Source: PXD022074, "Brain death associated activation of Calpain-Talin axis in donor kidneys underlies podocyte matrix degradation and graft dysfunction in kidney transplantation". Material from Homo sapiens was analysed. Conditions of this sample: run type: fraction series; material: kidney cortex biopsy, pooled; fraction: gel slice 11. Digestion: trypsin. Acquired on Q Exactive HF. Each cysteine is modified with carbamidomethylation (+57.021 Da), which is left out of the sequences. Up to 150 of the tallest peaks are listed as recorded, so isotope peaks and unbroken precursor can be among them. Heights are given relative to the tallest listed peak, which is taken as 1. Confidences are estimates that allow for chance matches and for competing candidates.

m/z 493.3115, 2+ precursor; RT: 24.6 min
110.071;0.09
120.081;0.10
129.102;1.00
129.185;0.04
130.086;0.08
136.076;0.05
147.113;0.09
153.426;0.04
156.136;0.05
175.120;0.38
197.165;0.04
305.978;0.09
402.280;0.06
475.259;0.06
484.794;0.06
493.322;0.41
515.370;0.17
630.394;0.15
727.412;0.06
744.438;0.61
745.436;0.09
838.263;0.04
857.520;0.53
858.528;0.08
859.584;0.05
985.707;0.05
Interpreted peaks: y1 = 175.120; y3 = 402.280; y4 = 515.370; y5 = 630.394; y6 = 744.438; y7 = 857.520; y6-NH3 = 727.412; parent-NH3^2 = 484.794; y6+i = 745.436; y7+i = 858.528
Leading candidate: KLNDLVKR [high]
Modifications: none; Calculated mass: 984.6080 Da; Intensity explained: 49%; Source protein: EH domain-containing protein 2 (EHD2, Q9NZN4); Location: 293-300; Organism: Homo sapiens